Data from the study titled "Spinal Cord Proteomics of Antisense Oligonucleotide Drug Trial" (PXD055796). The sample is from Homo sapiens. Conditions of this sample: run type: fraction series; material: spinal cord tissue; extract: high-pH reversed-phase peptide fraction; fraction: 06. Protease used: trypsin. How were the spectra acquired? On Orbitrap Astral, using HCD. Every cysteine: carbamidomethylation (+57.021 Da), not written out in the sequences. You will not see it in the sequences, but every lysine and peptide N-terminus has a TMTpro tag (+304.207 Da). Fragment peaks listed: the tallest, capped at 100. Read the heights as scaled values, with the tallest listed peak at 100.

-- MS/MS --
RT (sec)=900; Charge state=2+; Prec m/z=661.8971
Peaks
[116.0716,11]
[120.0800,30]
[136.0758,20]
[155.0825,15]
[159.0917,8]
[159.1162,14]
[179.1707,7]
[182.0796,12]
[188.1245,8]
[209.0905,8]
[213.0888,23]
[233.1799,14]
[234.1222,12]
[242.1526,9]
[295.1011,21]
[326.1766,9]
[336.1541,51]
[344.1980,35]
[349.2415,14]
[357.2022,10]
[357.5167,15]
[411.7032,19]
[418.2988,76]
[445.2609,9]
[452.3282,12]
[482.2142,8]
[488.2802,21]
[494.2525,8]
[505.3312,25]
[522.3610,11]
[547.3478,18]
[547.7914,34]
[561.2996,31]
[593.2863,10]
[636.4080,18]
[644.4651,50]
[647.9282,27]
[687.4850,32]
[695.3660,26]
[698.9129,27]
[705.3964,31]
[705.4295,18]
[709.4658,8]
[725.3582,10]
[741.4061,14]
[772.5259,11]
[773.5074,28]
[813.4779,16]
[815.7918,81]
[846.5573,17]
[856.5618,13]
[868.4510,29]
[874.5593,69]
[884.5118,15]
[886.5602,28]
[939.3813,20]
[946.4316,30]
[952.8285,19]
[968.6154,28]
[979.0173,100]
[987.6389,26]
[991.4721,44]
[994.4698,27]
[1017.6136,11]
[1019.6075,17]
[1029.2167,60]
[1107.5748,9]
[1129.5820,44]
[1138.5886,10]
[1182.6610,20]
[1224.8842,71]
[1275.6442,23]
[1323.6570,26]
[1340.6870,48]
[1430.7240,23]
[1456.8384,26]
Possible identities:
1. LLLETLPGY (prob. 98%)
Mods: only the fixed ones; Molecular formula: C57[13C]7H104N10[15N]2O17; Theoretical neutral mass: 1321.7818 Da; Precursor error: -1.6 ppm; Matched intensity: 19%; Bond coverage: 6 of 8; From protein: Trafficking protein particle complex subunit 9 (TRAPPC9, Q96Q05); Protein positions: 431-439; Species: Homo sapiens; Observed mass: 1321.780 Da
Annotation: 136.0758 = immonium Y; 182.0796 = y1; 336.1541 = y3; 418.2988 = b1; 644.4651 = b3; 773.5074 = b4; 846.5573 = a5; 874.5593 = b5; 987.6389 = b6